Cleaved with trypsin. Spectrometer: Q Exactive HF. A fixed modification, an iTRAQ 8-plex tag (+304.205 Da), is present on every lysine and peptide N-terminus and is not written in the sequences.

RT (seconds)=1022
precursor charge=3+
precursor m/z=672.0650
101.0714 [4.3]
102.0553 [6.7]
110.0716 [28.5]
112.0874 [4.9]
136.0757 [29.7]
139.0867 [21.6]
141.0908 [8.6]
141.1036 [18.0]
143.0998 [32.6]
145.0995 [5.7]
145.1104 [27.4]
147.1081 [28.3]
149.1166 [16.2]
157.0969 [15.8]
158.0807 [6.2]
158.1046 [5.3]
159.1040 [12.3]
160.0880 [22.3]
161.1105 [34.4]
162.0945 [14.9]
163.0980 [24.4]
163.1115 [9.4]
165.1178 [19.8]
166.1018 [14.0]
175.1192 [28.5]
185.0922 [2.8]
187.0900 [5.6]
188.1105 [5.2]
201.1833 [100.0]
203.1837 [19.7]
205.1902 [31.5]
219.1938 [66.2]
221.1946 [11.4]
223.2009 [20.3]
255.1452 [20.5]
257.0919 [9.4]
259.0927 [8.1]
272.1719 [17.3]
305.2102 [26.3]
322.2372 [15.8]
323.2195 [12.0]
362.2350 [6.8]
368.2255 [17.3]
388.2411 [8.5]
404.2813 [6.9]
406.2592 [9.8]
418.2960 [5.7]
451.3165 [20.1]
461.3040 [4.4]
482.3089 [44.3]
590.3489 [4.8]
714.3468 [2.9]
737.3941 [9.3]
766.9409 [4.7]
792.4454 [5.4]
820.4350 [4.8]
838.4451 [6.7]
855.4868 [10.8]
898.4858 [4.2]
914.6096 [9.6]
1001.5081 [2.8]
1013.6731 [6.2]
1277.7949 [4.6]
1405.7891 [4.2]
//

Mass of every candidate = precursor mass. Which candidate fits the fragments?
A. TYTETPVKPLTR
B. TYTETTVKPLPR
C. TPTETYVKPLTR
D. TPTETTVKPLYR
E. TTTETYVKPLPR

E - TTTETYVKPLPR.

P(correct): 99%
What each peak is:
ion	m/z
y1	175.1192
y2	272.1719
y4	482.3089
y5	914.6096
y6	1013.6731
y8	1277.7949
b1	406.2592
b4	737.3941
b5	838.4451
b6	1001.5081
b8 2+	766.9409
y2-NH3	255.1452
y3-NH3	368.2255
b3-H2O	590.3489
b5-H2O	820.4350
Imm-E	102.0553
Imm-R-NH3	112.0874
Imm-Y	136.0757
whole tag	305.2102